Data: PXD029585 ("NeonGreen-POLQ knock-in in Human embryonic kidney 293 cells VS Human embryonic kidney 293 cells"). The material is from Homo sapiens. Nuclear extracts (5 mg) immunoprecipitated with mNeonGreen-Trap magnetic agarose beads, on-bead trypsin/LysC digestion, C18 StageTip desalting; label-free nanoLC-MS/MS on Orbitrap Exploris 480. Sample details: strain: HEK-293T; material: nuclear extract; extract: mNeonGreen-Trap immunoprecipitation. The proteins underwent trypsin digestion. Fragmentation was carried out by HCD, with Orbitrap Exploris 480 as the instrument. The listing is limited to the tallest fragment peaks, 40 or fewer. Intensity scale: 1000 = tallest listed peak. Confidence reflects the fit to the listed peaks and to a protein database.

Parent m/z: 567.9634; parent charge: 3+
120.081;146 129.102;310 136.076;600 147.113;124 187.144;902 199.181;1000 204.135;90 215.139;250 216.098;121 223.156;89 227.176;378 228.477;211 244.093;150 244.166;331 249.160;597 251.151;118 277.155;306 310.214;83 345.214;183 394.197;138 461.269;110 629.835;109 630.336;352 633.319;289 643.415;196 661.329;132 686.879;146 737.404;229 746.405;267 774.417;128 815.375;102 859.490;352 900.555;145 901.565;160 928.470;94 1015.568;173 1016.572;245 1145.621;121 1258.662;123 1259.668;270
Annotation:
147.113 y1 +K
661.329 y5
774.417 y6 +L
928.470 b7
129.102 y1-18
277.155 y2-17
120.081 imm F
136.076 imm Y
Shortlist: {"AYNRFYLLTEHFK": "90%"}
Elemental formula: C82H116N20O20; Theoretical neutral mass: 1700.8675 Da; Precursor mass error: +0.5 ppm; Explained intensity: 19%; Bond coverage: 3 of 12; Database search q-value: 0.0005; Source protein: Zinc finger protein 121 (ZNF121, P58317); Protein positions: 236-248; Species: Homo sapiens
Probable second peptide in the scan: ILTINEDGSLGLKTPK (3+, m/z 566.99): b2 227.176, y2 244.166, y3 345.214, y6 643.415, y9 900.555, y12 1258.662